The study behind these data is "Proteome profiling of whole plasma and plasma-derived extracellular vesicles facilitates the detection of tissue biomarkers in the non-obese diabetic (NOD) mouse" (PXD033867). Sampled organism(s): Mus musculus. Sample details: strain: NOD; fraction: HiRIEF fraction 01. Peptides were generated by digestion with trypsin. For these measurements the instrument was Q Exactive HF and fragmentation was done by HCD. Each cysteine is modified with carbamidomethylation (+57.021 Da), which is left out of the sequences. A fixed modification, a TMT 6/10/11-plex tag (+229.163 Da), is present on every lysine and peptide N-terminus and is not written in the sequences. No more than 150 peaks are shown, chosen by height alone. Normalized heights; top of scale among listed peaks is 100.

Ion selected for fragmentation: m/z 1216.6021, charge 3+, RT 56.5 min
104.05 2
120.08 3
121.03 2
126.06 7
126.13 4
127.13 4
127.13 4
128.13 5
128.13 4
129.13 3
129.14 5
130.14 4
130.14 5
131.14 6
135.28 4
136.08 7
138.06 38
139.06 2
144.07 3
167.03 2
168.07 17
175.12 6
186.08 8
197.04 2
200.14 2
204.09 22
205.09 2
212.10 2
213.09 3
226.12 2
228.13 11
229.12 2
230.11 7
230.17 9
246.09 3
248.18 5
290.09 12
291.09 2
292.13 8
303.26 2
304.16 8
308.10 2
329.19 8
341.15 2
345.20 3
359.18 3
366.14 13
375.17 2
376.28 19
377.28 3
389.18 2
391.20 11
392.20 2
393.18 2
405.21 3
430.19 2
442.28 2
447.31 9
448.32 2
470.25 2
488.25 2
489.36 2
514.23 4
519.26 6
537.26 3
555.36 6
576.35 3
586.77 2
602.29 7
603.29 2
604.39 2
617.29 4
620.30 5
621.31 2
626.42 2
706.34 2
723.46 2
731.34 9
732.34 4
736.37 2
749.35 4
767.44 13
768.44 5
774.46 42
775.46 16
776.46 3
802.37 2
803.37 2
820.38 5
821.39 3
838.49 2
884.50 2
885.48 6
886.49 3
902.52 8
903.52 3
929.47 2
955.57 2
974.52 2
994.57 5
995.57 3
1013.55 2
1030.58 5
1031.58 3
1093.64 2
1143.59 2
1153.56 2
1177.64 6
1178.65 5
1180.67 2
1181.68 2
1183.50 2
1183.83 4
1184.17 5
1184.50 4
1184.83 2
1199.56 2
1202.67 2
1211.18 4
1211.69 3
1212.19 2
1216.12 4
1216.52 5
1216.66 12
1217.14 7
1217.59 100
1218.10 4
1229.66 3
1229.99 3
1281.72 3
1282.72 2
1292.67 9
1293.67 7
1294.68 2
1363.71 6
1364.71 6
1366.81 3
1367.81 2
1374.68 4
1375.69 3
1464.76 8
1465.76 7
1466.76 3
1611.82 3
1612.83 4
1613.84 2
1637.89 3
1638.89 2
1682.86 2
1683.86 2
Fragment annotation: y1 = 175.12 | y3 = 329.19 | y4 = 442.28 | y5 = 555.36 | y7 = 767.44 | y9 = 994.57 | y10 = 1093.64 | y11 = 1180.67 | y12 = 1281.72 | y16 = 1637.89 | immonium Y = 136.08 | cleaved tag = 230.17 | tag reporter = 126.13 | tag reporter = 127.13 | tag reporter = 127.13 | tag reporter = 128.13 | tag reporter = 128.13 | tag reporter = 129.13 | tag reporter = 129.14 | tag reporter = 130.14 | tag reporter = 130.14 | tag reporter = 131.14 | y7 isotope = 768.44 | y9 isotope = 995.57 | y11 isotope = 1181.68 | y12 isotope = 1282.72 | y16 isotope = 1638.89
Assignment: YELSEEGDEPQYLDLPSTATSVNIPDLLPGR (very likely)
Mods: only the fixed ones | Molecular formula: C158[13C]4H252N37[15N]O57 | Mass error: -6.8 ppm | Intensity explained: 15% | Bond coverage: 10 of 30 | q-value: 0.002 | Peptide ends: one end was not made by the enzyme | Residues whose order the peaks leave open: Y1-L15, P16-A19, N23-I24, P25-D26, P29-G30